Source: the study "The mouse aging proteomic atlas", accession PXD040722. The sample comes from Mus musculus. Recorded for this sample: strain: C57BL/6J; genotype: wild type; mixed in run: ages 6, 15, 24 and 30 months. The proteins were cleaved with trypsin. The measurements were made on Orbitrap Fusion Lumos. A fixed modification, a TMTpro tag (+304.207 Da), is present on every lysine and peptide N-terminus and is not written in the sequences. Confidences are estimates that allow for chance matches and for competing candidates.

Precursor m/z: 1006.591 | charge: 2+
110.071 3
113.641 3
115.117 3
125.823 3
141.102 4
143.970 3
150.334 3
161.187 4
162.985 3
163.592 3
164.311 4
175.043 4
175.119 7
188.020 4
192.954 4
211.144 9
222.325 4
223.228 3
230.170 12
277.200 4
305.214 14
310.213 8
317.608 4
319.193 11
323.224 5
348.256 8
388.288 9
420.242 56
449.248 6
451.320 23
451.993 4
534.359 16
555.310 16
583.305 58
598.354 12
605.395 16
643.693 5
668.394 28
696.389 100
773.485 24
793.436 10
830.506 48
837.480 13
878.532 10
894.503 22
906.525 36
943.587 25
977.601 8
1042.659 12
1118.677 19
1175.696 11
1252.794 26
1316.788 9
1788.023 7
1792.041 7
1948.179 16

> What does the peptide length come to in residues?
Residue count: 13.

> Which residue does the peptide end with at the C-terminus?
The residue is lysine (K).

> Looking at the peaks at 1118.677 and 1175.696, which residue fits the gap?
It works out to 57.019, which fits glycine (G) (residue mass 57.021).

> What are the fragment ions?
211.144: internal LP, 305.214: tag ion, 310.213: internal PLV, 420.242: b1, 451.320: y1, 534.359: y2-CH4SO, 555.310: a2, 583.305: b2, 598.354: y2, 605.395: y3-CH4SO, 668.394: a3, 696.389: b3, 773.485: y5-CH4SO, 793.436: b4, 830.506: y6-CH4SO, 837.480: y5, 878.532: a5, 894.503: y6, 906.525: b5, 943.587: y7-CH4SO, 1042.659: y8-CH4SO, 1118.677: b7, 1175.696: b8, 1252.794: y10-CH4SO, 1316.788: y10

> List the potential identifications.
DYLPLVLGPAAM[Oxidation]K (confidence 99%)

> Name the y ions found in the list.
y1, y2, y5, y6 and y10.

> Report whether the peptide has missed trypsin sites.
None present.